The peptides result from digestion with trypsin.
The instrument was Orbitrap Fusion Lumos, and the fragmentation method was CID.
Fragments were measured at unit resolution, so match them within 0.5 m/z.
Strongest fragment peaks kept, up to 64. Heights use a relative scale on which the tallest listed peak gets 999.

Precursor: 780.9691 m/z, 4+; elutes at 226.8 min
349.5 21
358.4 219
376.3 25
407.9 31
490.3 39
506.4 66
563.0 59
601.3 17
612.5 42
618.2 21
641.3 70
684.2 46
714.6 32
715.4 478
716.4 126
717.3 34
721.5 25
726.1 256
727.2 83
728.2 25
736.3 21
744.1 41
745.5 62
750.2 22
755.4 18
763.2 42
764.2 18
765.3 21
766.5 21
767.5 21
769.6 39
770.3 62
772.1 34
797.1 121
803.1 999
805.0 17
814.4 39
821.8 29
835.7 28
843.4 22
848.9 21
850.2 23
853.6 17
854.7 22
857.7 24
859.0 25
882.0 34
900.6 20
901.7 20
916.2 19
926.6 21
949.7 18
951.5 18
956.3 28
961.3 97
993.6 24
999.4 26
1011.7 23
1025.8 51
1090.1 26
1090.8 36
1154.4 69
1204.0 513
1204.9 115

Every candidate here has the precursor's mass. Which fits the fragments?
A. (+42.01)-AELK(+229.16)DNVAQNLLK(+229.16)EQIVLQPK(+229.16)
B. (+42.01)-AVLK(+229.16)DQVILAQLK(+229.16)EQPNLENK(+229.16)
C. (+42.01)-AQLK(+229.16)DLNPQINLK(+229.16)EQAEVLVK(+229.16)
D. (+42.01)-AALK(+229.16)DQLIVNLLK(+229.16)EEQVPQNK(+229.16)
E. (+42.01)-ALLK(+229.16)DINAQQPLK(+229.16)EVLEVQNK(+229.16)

D = (+42.01)-AALK(+229.16)DQLIVNLLK(+229.16)EEQVPQNK(+229.16). Matched ions (b and y): 13 for A, 14 for B, 7 for C, 28 for D and 9 for E.

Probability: 0.99
Identified fragments: 376.3 = y1 | 490.3 = y2 | 618.2 = y3 | 715.4 = y4 | 814.4 = y5 | 770.3 = b5 | 1011.7 = b7 | 726.1 = b11^2 | 961.3 = b13^2 | 1025.8 = b14^2 | 1090.1 = b15^2 | 1204.0 = b17^2 | 803.1 = b17^3 | 993.6 = b7-H2O | 358.4 = y4^2 or y1-H2O | 716.4 = y4 isotope